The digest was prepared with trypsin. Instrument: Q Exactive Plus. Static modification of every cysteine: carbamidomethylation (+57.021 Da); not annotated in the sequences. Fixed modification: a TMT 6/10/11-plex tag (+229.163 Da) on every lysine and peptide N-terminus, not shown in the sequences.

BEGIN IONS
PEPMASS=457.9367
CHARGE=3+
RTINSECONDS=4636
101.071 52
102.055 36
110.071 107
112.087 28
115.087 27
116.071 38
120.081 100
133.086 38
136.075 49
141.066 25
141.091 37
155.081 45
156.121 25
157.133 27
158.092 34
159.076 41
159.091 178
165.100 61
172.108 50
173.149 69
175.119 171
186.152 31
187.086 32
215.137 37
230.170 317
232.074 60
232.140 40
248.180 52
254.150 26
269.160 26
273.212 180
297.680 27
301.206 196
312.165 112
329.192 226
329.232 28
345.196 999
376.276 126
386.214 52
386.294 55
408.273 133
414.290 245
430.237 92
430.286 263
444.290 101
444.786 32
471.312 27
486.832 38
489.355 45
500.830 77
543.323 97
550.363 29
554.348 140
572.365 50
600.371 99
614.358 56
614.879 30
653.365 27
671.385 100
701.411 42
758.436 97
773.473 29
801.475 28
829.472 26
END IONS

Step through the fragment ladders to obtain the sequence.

Taking the precursor at m/z 457.9367 with its charge of 3+, we get a neutral mass of 1370.788 Da.

y series, read from the C-terminus, starting from water plus a proton (19.018):
y1 175.119: +156.101 = R
y2 232.140: +57.021 = G
y3 329.192: +97.052 = P
y4 430.237: +101.045 = T
y5 543.323: +113.086 = L/I
y6 614.358: +71.035 = A
y7 671.385: +57.027 = G
Gap from the last y ion to MH+: 700.41 = residues left unassigned

Starting from a proton (1.007), the b series reads from the N-terminus:
b1 301.206: +300.199 = A with the terminal +229.16
b2 414.290: +113.084 = L/I
b3 600.371: +186.081 = W
b4 701.411: +101.040 = T
b5 758.436: +57.025 = G
b6 829.472: +71.036 = A

Spectrum assigned to ALWTGALTPGR (calc. 1370.787 Da). Note that the steps do not separate L from I.

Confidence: secure, 99%
Explained peaks:
175.119 y1
232.140 y2
329.192 y3
165.100 y3(2+)
430.237 y4
543.323 y5
614.358 y6
671.385 y7
301.206 b1
414.290 b2
600.371 b3
701.411 b4
758.436 b5
829.472 b6
158.092 y1-NH3
312.165 y3-NH3
653.365 y7-H2O
273.212 a1
386.294 a2
572.365 a3
801.475 a6
112.087 immonium R-NH3
159.091 immonium W
230.170 intact tag